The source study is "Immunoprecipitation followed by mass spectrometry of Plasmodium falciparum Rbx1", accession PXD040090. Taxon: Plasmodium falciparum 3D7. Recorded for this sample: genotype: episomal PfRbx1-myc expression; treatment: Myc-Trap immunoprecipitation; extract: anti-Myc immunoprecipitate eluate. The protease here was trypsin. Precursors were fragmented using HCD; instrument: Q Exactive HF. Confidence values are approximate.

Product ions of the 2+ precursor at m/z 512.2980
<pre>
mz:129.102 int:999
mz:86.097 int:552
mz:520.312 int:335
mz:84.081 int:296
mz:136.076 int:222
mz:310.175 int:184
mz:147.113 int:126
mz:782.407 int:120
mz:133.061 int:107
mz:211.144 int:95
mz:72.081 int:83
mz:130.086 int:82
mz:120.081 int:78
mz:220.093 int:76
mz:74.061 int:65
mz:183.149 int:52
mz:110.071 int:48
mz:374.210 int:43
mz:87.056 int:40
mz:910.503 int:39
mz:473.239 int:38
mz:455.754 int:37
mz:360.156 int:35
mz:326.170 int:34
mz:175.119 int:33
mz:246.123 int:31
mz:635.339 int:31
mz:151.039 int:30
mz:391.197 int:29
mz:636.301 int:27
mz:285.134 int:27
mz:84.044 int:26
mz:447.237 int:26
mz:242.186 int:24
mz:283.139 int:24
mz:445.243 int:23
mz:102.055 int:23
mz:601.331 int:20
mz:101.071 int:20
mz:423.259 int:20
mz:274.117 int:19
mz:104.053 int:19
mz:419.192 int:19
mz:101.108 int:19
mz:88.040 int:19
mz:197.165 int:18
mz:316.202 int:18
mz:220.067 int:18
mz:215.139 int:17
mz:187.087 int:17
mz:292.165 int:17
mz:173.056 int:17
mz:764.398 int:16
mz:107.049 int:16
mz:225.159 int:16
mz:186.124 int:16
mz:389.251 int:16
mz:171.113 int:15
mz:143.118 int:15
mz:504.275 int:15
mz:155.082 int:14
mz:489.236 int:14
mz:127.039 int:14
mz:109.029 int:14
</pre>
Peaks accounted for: 147.113 y(1), 310.175 y(2), 423.259 y(3), 520.312 y(4), 635.339 y(5), 782.407 y(6), 910.503 y(7), 455.754 y(7)++, 242.186 b(2), 389.251 b(3), 504.275 b(4), 601.331 b(5), 129.102 y(1)-H2O, 130.086 y(1)-NH3, 764.398 y(6)-H2O, 447.237 y(7)-NH3++, 225.159 b(2)-NH3, 292.165 b(5)-H2O++, 183.149 int(PL-CO), 211.144 int(PL), 326.170 int(DPL), 360.156 int(FDP), 391.197 int(KFD), 473.239 int(FDPL), 489.236 int(DPLY), 84.081 K-NH3 immonium, 86.097 L/I immonium, 88.040 D immonium, 101.108 K immonium, 120.081 F immonium, 136.076 Y immonium
Peptide call: IKFDPLYK (0.99)
Calculated monoisotopic mass: 1022.5801 Da
Share of listed intensity explained: 78%
Backbone bonds with an ion: 7 of 7
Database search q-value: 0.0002
Protein: Cell division cycle protein 48 homologue, putative (PF3D7_0619400, C6KT34)
Location: 787-794
Organism: Plasmodium falciparum
Observed mass: 1022.581 Da
Order taken from the database: none